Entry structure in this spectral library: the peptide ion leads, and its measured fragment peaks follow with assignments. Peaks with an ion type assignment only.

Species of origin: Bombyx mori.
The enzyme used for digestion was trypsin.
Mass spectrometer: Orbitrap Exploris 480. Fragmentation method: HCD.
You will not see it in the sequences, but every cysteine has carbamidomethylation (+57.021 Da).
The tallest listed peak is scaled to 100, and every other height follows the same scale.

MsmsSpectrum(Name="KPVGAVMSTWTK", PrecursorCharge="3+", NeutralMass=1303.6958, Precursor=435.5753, mz=np.array([147.11,159.09,226.16,248.16,325.19,453.29,524.36,552.36,604.31,622.32,753.37]), intensity=np.array([100,35,13,28,21,73,11,63,16,43,20]), annotation=["y1","imm. W","b2","y2","internal PVGA","b5","a6","b6","y5-H2O","y5","y6"])
Est. probability: 99%

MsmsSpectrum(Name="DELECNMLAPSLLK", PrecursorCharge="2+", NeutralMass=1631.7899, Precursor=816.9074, mz=np.array([185.09,201.12,215.14,217.08,243.14,245.08,260.20,275.08,280.17,298.18,358.16,406.12,557.37,628.41,741.49,872.53,986.58,1146.61,1275.65]), intensity=np.array([11,16,16,37,19,100,14,10,10,17,24,11,100,52,31,18,21,31,18]), annotation=["internal PS","internal SL","internal EL-CO","a2","internal EL","b2","y2","internal CN","internal PSL-H2O","internal PSL","b3","internal CNM","y5","y6","y7","y8","y9","y10","y11"])
Est. probability: 99%

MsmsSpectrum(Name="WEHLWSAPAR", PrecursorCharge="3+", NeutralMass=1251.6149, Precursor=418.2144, mz=np.array([159.09,172.11,175.12,246.16,249.10,251.15,267.11,326.18,343.21,380.20,414.25,453.19,501.28,687.36,800.45]), intensity=np.array([90,27,56,17,19,11,27,25,100,10,25,28,71,30,15]), annotation=["imm. W","y3++","y1","y2","internal EH-H2O","internal HL","internal EH","y3-NH3","y3","internal EHL","y4","b3","y5","y6","y7"])
Est. probability: 99%

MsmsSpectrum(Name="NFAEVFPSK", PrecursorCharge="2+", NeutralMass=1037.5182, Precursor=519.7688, mz=np.array([120.08,129.10,130.09,147.11,173.09,185.09,201.09,201.12,216.14,229.12,234.12,234.15,245.09,262.12,300.16,313.19,331.20,478.27,577.34,688.37,706.38,777.42]), intensity=np.array([93,20,12,26,10,7,19,8,6,13,73,11,8,16,15,9,100,28,9,6,11,23]), annotation=["imm. F","y1-H2O","y1-NH3","y1","internal AE-CO","internal PS","internal AE","internal EV-CO","y2-H2O","internal EV","a2","y2","b2-NH3","b2","internal AEV","y3-H2O","y3","y4","y5","y6-H2O","y6","y7"])
Est. probability: 99%

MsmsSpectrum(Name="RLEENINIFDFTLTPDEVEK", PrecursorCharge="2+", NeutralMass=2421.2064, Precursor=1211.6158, mz=np.array([213.09,258.15,276.16,342.13,375.23,441.20,504.27,570.24,716.35,817.40,869.45,954.55,982.54,1129.61,1178.60,1203.11,1244.64,1391.71,1492.75,1577.84,1605.84,1678.89,1688.87,1689.85,1706.90,1918.97]), intensity=np.array([10,21,22,31,19,18,21,14,100,31,12,11,21,16,14,18,53,12,12,11,22,16,18,19,45,13]), annotation=["internal PD","y2-H2O","y2","internal PDE","y3","internal PDEV","y4","internal PDEVE","y6","y7","b7","a8","b8","b9","y10","prec-NH3++","b10","b11","b12","a13","b13","a14","b14-H2O","b14-NH3","b14","b16"])
Est. probability: 99%